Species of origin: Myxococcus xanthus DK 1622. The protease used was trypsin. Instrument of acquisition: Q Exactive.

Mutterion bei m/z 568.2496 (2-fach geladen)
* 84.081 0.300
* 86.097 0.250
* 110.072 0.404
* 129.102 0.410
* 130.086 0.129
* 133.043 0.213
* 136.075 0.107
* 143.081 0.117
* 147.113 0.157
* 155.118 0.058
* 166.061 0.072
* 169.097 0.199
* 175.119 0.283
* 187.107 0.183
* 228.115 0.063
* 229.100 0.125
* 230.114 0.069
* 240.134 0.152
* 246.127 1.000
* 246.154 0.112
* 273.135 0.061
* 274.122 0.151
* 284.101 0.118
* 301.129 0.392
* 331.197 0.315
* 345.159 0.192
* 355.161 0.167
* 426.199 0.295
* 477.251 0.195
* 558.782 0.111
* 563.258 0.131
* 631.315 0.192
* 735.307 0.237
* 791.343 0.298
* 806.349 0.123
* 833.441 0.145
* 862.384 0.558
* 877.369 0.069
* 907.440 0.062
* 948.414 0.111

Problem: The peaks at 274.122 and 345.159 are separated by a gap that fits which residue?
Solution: The two peaks differ by 71.037; this matches alanine (A), residue mass 71.037.

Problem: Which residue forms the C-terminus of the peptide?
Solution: Arginine, symbol R.

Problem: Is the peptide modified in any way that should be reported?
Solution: Yes, the peptide bears carbamidomethylation on C1 and carbamidomethylation on C4.

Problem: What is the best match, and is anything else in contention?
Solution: C[Carbamidomethyl]LAC[Carbamidomethyl]GAQEAR
Posterior probability: 90%

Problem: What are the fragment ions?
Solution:
m/z 175.12: y1
m/z 246.15: y2
m/z 631.32: y6
m/z 791.34: y7
m/z 862.38: y8
m/z 274.12: b2
m/z 345.16: b3
m/z 133.04: a1
m/z 246.13: a2
m/z 86.10: L/I immonium
Further peaks fit a co-eluting peptide: VSAAAGDC[Carbamidomethyl]EVR/2 at m/z 567.76, with b2 187.11, y4 563.26, y6 735.31, y7 806.35, y9 948.41